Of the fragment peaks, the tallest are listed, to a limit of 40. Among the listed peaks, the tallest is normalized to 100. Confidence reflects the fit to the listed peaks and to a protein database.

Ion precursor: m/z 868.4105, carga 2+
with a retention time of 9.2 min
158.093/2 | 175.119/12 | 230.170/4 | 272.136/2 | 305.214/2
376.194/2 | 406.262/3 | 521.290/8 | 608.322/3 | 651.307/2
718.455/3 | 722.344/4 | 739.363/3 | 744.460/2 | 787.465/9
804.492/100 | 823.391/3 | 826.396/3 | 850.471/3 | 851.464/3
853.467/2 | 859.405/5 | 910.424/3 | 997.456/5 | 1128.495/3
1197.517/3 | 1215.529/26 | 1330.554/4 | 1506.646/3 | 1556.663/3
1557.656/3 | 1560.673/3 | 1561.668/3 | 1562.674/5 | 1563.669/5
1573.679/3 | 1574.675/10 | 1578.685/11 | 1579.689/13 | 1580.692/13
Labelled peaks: y1 at 175.12 | y3 at 376.19 | y6 at 651.31 | y7 at 722.34 | y8 at 823.39 | y9 at 910.42 | y10 at 997.46 | y11 at 1128.50 | y12 at 1215.53 | y13 at 1330.55 | b1 at 406.26 | b2 at 521.29 | b3 at 608.32 | b4 at 739.36 | b5 at 826.40 | y1-NH3 at 158.09 | y2-NH3 at 272.14 | y12-H2O at 1197.52 | prec-H2O 2+ at 859.41 | tag ion at 305.21
Ranking:
1. (+304.21)-TDSMSSTASSTSNR (0.99)
Chemical formula: C60[13C]7H115N19[15N]2O30S | Precursor mass error: +2.9 ppm | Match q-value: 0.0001 | Taxon: Mus musculus | Precursor neutral mass: 1734.806 Da | Order taken from the database: S9-T11, S12-N13

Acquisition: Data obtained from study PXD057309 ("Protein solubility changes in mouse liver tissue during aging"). The sample under study is from Mus musculus. Experimental condition: run type: fraction series; material: liver; fraction: 15. The proteins underwent trypsin digestion. Run on Orbitrap Exploris 480, fragmented with HCD.